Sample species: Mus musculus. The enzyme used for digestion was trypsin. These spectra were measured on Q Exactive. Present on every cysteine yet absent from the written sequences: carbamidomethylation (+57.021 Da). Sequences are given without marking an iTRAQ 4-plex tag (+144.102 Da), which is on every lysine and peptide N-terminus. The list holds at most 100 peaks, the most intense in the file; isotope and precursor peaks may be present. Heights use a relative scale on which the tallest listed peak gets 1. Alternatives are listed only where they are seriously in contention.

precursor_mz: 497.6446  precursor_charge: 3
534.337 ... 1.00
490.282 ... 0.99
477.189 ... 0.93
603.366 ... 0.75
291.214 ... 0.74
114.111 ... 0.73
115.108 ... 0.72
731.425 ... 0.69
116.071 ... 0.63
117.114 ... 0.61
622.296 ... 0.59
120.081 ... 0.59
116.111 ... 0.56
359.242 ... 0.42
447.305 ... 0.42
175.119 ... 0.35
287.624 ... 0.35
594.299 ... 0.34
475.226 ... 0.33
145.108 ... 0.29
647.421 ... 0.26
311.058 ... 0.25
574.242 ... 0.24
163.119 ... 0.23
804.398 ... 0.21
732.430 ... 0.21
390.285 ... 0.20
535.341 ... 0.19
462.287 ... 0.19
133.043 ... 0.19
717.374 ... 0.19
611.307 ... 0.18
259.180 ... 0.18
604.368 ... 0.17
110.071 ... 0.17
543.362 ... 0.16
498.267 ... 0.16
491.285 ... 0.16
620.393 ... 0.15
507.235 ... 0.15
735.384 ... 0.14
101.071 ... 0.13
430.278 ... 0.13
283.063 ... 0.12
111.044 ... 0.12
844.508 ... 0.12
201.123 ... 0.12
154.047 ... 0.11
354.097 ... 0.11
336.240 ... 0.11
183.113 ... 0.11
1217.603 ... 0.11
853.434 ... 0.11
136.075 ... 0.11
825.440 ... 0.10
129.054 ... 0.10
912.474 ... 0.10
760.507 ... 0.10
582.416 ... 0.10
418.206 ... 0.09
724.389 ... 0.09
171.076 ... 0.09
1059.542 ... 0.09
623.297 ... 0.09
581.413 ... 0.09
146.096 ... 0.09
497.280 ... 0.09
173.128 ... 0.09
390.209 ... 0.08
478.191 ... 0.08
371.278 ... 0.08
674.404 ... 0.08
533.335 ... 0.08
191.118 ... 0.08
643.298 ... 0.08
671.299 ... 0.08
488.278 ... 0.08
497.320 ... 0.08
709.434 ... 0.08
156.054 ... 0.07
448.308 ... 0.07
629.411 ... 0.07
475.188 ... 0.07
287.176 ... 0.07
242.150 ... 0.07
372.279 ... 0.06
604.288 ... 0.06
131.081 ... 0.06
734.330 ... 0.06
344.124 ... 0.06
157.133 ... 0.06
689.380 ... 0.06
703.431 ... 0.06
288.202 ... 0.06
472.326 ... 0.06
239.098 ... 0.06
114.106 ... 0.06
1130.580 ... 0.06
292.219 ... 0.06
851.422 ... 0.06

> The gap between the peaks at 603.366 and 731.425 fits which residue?
Between the peaks lies a gap of 128.059, matching glutamine (Q), for which the residue mass is 128.059.

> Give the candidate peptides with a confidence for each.
TLMIQLLSGVK
Confidence in the match: 0.99

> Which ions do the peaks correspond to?
101.071	imm Q
114.106	reporter
114.111	reporter
115.108	reporter
116.111	reporter
117.114	reporter
145.108	whole tag
291.214	y1
292.219	y1 iso1
359.242	b2
390.285	y2
430.278	y3-17
447.305	y3
448.308	y3 iso1
462.287	a3
490.282	b3
491.285	b3 iso1
534.337	y4
535.341	y4 iso1
603.366	b4
604.368	b4 iso1
629.411	y5-18
647.421	y5
703.431	a5
731.425	b5
732.430	b5 iso1
760.507	y6
844.508	b6

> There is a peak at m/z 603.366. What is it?
Identity of m/z 603.366: b4 - the first 4 residues (TLMI), charge 1+.

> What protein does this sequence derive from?
Cyclin-dependent kinase 11B (Cdk11b, P24788), residues 530 to 540.